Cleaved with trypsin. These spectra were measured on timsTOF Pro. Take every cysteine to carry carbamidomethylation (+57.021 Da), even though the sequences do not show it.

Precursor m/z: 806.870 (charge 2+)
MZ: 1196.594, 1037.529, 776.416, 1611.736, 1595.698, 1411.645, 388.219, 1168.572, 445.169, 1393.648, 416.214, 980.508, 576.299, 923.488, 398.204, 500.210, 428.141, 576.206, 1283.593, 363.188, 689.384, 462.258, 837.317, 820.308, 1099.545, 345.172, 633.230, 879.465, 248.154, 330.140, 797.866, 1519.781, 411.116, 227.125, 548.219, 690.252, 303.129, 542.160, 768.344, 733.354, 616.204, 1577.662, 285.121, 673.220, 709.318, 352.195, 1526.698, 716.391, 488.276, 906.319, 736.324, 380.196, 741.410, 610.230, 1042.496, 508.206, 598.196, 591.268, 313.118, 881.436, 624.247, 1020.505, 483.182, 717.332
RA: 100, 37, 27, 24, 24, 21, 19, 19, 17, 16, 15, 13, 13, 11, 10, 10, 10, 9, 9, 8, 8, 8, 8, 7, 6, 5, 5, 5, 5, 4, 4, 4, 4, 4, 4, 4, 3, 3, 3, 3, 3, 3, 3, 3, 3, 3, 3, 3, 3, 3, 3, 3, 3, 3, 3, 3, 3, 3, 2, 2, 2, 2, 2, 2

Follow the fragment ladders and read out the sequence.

The precursor is at m/z 806.870, its charge is 2+, and its neutral mass is 1611.725 Da.

y series, reading in from the C-terminus, initial value water plus a proton (19.018):
y ion 363.188: +344.170 = a gap, left open
y ion 462.258: +99.070 = V
y ion 576.299: +114.041 = N
y ion 689.384: +113.085 = L/I
y ion 776.416: +87.032 = S
y ion 923.488: +147.072 = F
y ion 980.508: +57.020 = G
y ion 1037.529: +57.021 = G
y ion 1168.572: +131.043 = M
y ion 1283.593: +115.021 = D
y ion 1411.645: +128.052 = Q
Final y -> MH+: 201.09 = perhaps N + S (order unknown)

Here is the b series, read from the N-terminus and starting from a proton (1.007):
b ion 330.140: +329.133 = a gap, left open
b ion 445.169: +115.029 = D
b ion 576.206: +131.037 = M
b ion 633.230: +57.024 = G
b ion 690.252: +57.022 = G
b ion 837.317: +147.065 = F

Together the steps give <201.09>QDMGGFSLNV<344.170>, with each open stretch written as its mass. L = Leu or Ile.

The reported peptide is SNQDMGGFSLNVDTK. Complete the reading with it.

Gap 201.09 -> SN (201.075)
Gap 344.170 -> DTK (344.170)
Peptide mass: 1611.720 Da (calculated).

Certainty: firm
Assigned peaks: 313.118 [b3-NH3] | 330.140 [b3] | 363.188 [y3] | 380.196 [y7-NH3 2+] | 428.141 [b4-NH3] | 445.169 [b4] | 462.258 [y4] | 576.206 [b5] | 576.299 [y5] | 616.204 [b6-NH3] | 633.230 [b6] | 673.220 [b7-NH3] | 689.384 [y6] | 690.252 [b7] | 776.416 [y7] | 797.866 [precursor-H2O 2+] | 837.317 [b8] | 923.488 [y8] | 980.508 [y9] | 1020.505 [y10-NH3] | 1037.529 [y10] | 1168.572 [y11] | 1283.593 [y12] | 1393.648 [y13-H2O] | 1411.645 [y13]
Looks chimeric with: ASSGLPGYYEVNLNK/2 at m/z 806.41, with 303.129 [b4] | 416.214 [b5] | 716.391 [y6] | 733.354 [b8] | 1099.545 [y9] | 1196.594 [y10]